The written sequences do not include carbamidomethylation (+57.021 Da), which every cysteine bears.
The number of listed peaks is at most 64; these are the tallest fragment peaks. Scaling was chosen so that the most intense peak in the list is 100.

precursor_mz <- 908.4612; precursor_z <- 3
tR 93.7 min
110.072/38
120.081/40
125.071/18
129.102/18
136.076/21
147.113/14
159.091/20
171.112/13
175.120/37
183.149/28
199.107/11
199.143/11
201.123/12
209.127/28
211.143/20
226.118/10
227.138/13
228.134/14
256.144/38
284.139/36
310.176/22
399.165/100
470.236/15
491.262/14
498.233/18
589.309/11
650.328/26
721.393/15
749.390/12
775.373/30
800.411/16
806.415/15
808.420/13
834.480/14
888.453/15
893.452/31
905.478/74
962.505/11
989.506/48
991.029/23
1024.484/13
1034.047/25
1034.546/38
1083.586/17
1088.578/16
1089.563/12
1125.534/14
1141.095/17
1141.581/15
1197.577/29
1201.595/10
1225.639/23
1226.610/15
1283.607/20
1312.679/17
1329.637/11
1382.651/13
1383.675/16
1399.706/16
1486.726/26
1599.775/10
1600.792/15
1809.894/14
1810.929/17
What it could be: no confident match
Neutral mass: 2722.362 Da

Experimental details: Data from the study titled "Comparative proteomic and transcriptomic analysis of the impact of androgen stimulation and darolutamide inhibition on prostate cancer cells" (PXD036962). Sample source (organism): Homo sapiens. Recorded for this sample: strain: VCaP; material: prostate cancer cell line. Proteins were cut into peptides with trypsin. Note that the data were acquired on Q Exactive Plus with HCD fragmentation.